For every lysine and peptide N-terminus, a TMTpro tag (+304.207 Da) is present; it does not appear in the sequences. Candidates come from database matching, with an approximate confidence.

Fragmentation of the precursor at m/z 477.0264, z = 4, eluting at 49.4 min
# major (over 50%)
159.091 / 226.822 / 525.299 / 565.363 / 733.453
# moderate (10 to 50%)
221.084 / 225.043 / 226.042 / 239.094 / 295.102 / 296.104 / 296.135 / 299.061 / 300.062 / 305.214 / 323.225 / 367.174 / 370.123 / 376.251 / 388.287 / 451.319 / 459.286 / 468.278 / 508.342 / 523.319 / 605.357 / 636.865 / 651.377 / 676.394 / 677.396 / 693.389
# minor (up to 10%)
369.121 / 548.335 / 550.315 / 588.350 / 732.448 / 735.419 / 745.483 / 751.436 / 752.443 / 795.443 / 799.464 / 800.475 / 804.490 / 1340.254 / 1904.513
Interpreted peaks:
ion	m/z
y(1) +K	451.319
y(2) +G	508.342
y(4) +PQ	733.453
y(5) +A	804.490
y(8)(2+) +ASH	550.315
b(1) +Y	468.278
b(2) +G	525.299
b(4) +PA	693.389
int(ASH)	296.135
int(ASHA)	367.174
tag ion	305.214
Best candidate: YGPALASHAPQGK (99%)
PTMs: only the fixed ones; Formula: C74[13C]14H139N19[15N]4O23; Monoisotopic mass: 1904.0765 Da; Matched intensity: 33%; Bonds covered: 8 of 12; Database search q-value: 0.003; Precursor neutral mass: 1904.076 Da

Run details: Digest: trypsin. The peptides were measured on Orbitrap Fusion Lumos.